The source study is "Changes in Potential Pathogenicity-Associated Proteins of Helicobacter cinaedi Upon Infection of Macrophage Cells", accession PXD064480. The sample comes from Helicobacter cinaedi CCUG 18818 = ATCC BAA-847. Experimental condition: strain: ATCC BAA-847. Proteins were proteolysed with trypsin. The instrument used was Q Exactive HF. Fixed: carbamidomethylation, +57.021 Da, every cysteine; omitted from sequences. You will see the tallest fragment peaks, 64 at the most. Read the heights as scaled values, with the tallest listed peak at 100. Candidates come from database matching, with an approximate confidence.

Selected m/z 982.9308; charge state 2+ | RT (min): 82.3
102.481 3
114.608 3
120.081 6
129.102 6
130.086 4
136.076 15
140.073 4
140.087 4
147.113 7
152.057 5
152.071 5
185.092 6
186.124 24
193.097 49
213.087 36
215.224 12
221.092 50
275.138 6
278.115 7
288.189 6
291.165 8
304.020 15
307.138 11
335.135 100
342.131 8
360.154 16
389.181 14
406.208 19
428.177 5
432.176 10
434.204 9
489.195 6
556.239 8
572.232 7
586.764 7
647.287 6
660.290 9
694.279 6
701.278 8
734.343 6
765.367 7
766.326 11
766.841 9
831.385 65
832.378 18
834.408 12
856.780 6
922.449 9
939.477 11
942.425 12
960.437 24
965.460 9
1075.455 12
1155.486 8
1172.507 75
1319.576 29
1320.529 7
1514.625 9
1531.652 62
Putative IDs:
- GYNVPDFPDEPSNEQEK (confidence 99%)
PTMs: none
Elemental formula: C85H121N21O33
Monoisotopic mass: 1963.8436 Da
Error: +1.8 ppm
Share of listed intensity explained: 75%
Cleavages seen: 9 of 16
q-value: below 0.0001
Residues the ladder does not order: G1-Y2, P5-D6, P11-E16
Peak annotations: y1 at 147.113, y7 at 831.385, y8 at 960.437, y9 at 1075.455, y10 at 1172.507, y11 at 1319.576, y11 2+ at 660.290, y13 at 1531.652, y13 2+ at 766.326, b2 at 221.092, b3 at 335.135, b4 at 434.204, y1-H2O at 129.102, y1-NH3 at 130.086, y8-H2O at 942.425, y10-NH3 at 1155.486, y13-NH3 at 1514.625, a2 at 193.097, a3 at 307.138, a4 at 406.208, int. PS at 185.092, int. PD at 213.087, int. YN at 278.115, int. PDE at 342.131, int. PDF at 360.154, int. EPSN at 428.177, int. FPDE at 489.195, int. PSNEQ at 556.239, int. PDFPD at 572.232, int. PDFPDE at 701.278, imm(F) at 120.081, imm(Y) at 136.076